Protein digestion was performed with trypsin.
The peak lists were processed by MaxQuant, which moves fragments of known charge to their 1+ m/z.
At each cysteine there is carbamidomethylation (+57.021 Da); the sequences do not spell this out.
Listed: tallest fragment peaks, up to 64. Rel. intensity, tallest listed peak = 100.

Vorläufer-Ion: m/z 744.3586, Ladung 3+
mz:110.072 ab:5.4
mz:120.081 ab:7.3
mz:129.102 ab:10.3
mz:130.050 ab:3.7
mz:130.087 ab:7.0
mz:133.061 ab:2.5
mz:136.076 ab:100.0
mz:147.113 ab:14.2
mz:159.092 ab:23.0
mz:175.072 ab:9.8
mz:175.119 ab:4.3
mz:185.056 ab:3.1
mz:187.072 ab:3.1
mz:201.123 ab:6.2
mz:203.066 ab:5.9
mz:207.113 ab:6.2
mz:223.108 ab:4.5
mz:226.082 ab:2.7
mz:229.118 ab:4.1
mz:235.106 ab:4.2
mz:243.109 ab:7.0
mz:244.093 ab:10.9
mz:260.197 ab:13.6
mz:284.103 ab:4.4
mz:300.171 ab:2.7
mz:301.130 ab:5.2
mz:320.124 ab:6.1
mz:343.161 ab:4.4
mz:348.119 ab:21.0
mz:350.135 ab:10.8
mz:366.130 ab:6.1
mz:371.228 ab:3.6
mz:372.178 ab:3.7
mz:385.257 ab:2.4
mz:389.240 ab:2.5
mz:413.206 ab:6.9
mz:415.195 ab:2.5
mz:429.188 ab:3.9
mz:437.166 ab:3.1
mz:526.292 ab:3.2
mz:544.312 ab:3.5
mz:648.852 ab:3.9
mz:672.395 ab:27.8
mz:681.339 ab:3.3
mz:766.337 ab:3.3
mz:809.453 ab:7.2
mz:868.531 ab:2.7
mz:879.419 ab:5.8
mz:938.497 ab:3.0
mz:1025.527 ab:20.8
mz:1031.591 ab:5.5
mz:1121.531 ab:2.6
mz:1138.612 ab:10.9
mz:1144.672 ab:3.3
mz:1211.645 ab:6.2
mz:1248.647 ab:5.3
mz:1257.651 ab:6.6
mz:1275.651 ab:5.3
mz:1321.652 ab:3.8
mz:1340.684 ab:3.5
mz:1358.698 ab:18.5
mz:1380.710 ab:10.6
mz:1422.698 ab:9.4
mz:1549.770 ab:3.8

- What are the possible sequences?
  DSYADLWNQISEHPSVEIK
Confidence in the match: 99%
Not ruled out: nothing close

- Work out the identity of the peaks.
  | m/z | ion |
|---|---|
| 147.113 | y1 |
| 260.197 | y2 |
| 389.240 | y3 |
| 672.395 | y6 |
| 809.453 | y7 |
| 938.497 | y8 |
| 1025.527 | y9 |
| 1138.612 | y10 |
| 1380.710 | y12 |
| 203.066 | b2 |
| 366.130 | b3 |
| 437.166 | b4 |
| 129.102 | y1-H2O |
| 130.087 | y1-NH3 |
| 371.228 | y3-H2O |
| 1549.770 | y13-NH3 |
| 185.056 | b2-H2O |
| 348.119 | b3-H2O |
| 175.072 | a2 |
| 187.072 | int. AD |
| 201.123 | int. IS |
| 207.113 | int. YA-CO |
| 229.118 | int. DL |
| 235.106 | int. YA |
| 243.109 | int. NQ |
| 300.171 | int. LW |
| 301.130 | int. WN |
| 350.135 | int. YAD |
| 413.206 | int. PSVE |
| 415.195 | int. DLW |
| 429.188 | int. WNQ |
| 110.072 | immonium H |
| 136.076 | immonium Y |
| 159.092 | immonium W |

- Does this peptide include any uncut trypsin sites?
  Zero.

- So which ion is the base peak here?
  The peak at m/z 136.076 belongs to immonium Y, i.e. the immonium ion of tyrosine.